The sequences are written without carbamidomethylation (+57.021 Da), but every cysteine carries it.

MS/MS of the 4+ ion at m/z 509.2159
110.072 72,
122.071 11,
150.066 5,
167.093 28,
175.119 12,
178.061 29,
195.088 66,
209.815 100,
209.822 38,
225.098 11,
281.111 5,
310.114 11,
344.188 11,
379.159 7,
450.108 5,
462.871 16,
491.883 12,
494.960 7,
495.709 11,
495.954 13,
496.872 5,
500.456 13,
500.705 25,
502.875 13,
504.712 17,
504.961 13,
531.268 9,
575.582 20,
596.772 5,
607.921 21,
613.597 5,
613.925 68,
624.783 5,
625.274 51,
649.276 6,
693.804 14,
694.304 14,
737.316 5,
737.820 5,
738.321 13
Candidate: GHDGGHSHGGDMSN(deam)RPVCR
Confidence: very high, 99%
Chemical formula: C78H120N32O29S2 | Matched intensity: 58% | Bond coverage: 9 of 18 | Source protein: Serine/threonine-protein phosphatase 1 regulatory subunit 10 (PPP1R10, Q96QC0) | Residues: 895-913 | Taxon: Homo sapiens | Precursor neutral mass: 2032.834 Da | Stretches of unproven order: G4-H6, G9-N14, P16-C18
Peaks accounted for: 110.07 (immonium H) | 167.09 (a2) | 175.12 (y1) | 195.09 (b2) | 225.10 (HS internal) | 281.11 (b6++) | 310.11 (b3) | 344.19 (y5++) | 462.87 (y12+++) | 491.88 (y13+++) | 494.96 (y18++++) | 504.71 (parent-H2O++++) | 504.96 (parent-NH3++++) | 531.27 (y4) | 575.58 (y16+++) | 613.93 (y17+++) | 625.27 (y11++) | 693.80 (y12++) | 694.30 (y12++ isotope) | 737.32 (y13++) | 737.82 (y13++ isotope)

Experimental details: Species sampled: Homo sapiens. Sample conditions: strain: U2OS; material: cells; extract: SUMO-modified peptides enriched; method: Q Exactive HF, fractionated; fraction: fraction 2. The proteins had been digested by trypsin. Dissociation method: HCD.